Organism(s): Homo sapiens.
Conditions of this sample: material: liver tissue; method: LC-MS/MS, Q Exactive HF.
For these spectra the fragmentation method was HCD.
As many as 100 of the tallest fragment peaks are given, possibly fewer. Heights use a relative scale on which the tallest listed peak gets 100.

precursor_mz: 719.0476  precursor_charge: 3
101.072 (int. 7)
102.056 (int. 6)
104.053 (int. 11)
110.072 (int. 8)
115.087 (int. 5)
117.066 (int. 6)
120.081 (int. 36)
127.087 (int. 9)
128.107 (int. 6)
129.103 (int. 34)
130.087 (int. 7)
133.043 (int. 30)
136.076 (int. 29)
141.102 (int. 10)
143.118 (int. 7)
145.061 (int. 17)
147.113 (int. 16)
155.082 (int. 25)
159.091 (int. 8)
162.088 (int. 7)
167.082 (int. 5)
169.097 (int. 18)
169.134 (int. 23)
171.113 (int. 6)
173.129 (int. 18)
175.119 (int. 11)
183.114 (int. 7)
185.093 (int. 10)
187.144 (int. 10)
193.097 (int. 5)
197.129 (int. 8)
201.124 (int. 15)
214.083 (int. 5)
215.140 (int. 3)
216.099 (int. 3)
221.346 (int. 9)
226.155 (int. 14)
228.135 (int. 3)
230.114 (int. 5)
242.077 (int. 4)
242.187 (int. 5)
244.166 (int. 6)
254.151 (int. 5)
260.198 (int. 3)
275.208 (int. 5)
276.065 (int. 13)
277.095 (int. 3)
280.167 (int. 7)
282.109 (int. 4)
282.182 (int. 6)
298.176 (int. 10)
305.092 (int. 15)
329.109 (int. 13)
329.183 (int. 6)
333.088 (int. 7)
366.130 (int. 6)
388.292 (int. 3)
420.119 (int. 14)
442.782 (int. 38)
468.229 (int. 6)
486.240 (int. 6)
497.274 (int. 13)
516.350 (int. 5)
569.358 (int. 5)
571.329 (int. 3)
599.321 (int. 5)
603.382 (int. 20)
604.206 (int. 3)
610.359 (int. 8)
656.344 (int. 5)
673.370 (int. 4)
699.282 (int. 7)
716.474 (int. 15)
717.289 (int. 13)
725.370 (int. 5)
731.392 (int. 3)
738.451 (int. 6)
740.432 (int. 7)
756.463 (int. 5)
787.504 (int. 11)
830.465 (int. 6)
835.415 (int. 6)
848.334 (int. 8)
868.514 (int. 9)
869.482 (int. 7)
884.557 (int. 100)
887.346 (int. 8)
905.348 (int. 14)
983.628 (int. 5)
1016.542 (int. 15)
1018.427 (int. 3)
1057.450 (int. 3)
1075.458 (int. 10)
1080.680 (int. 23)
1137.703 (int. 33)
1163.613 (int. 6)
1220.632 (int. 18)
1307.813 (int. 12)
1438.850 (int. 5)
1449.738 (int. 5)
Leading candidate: SGC(+57.02)DPSIMGIGPVPAISGALKK
Conf.: high
Elemental formula: C93H159N25O29S2; Calculated monoisotopic mass: 2154.1177 Da; Mass error: +1.5 ppm; Share of listed intensity explained: 70%; Taxon: Homo sapiens; Precursor neutral mass: 2154.121 Da; Stretches of unproven order: S1-G2, P5-S6, G18-A19
What each peak is:
104.053,imm(M)
117.066,a2
127.087,GP-CO internal
129.103,y1-H2O
130.087,y1-NH3
133.043,imm(C(cam))
141.102,PA-CO internal
143.118,GI-CO internal
145.061,b2
147.113,y1
155.082,GP internal
167.082,PS-H2O internal
169.097,PA internal
169.134,PV-CO internal
171.113,GI internal
173.129,SI-CO internal
183.114,SI-H2O internal
185.093,PS internal
197.129,PV internal
201.124,SI internal
216.099,SGA internal
228.135,GIG internal
242.187,LK internal
254.151,GPV internal
275.208,y2
276.065,C(+57.02)D internal
277.095,a3
280.167,PSI-H2O internal
282.182,PAI internal
298.176,PSI internal
305.092,b3
329.183,AISG internal
333.088,GC(+57.02)D internal
388.292,y3
420.119,b4
442.782,y9^2
486.240,PSIMG internal
497.274,PAISGA internal
516.350,y5
569.358,y12^2
599.321,PSIMGI internal
603.382,y6
604.206,b6
699.282,b7-H2O
716.474,y7
717.289,b7
787.504,y8
848.334,b8
868.514,y18^2
884.557,y9
887.346,b9-H2O
905.348,b9
983.628,y10
1018.427,b10
1057.450,b11-H2O
1075.458,b11
1080.680,y11
1137.703,y12
1307.813,y14
1438.850,y15